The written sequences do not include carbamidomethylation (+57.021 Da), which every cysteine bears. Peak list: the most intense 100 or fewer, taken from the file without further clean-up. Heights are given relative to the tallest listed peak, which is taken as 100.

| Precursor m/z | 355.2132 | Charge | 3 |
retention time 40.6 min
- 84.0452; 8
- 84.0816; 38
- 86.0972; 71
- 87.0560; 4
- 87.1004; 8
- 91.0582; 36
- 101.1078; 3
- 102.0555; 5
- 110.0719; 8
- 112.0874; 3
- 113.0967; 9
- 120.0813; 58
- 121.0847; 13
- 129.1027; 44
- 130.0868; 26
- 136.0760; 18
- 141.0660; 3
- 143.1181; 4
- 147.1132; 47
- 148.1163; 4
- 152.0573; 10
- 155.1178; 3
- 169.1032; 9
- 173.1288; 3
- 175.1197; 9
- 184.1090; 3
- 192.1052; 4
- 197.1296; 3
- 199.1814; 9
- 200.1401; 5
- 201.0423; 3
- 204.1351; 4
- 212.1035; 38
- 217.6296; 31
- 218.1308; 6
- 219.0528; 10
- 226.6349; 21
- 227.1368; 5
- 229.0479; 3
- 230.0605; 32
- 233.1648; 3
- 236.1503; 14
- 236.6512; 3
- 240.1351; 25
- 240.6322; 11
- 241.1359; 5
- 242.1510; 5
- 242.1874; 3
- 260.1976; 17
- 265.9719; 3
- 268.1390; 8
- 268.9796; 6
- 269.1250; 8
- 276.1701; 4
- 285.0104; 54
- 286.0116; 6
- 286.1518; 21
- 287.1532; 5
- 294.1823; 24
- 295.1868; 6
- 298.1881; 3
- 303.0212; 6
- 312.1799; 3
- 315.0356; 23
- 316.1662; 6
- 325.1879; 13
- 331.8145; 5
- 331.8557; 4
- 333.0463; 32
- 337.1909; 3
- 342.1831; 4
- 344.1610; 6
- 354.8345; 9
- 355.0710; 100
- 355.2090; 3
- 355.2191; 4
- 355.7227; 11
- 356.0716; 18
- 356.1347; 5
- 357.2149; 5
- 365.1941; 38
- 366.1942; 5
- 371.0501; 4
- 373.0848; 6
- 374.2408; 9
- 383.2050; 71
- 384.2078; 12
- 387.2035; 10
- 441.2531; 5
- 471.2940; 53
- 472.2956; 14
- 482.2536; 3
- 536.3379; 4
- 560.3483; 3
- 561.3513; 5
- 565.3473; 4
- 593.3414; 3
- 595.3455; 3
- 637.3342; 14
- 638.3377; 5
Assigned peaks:
mz,ion
147.11,y1+ +K
260.20,y2+ +L
374.24,y3+ +N
471.29,y4+ +P
236.15,y4++
286.15,b2+ +ER
383.21,b3+ +P
192.11,b3++
240.63,b4++ +P
593.34,b5+ +L
129.10,y1-H2O+
130.09,y1-NH3+
242.19,y2-H2O+
357.21,y3-NH3+
268.14,b2-H2O+
269.13,b2-NH3+
365.19,b3-H2O+
337.19,b6-NH3++
102.06,a1+
565.35,a5+
325.19,int. LPN
84.05,E-H2O immonium
84.08,K-NH3 immonium
86.10,L/I immonium
87.06,N immonium
101.11,K immonium
112.09,R-NH3 immonium
87.10,L/I immonium isotope
148.12,y1+ isotope
236.65,y4++ isotope
241.14,b4++ isotope
287.15,b2+ isotope
366.19,b3-H2O+ isotope
384.21,b3+ isotope
472.30,y4+ isotope
Peptide call: ERPPLPNLK (prob. 0.99)
Formula: C48H82N14O13
Calculated monoisotopic mass: 1062.6186 Da
Backbone bonds with an ion: 7 of 8
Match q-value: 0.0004
Source protein: Protein diaphanous homolog 3 (DIAPH3, Q9NSV4)
Protein's organism: Homo sapiens

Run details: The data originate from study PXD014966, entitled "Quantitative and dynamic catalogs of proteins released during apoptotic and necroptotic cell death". Source organism: Homo sapiens. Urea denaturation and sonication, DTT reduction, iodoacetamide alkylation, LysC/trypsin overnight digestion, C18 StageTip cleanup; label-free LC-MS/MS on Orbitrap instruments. Sample conditions: treatment: vehicle (DMSO); time: 7 h; method: label-free. Digest: trypsin. Fragmentation type: HCD.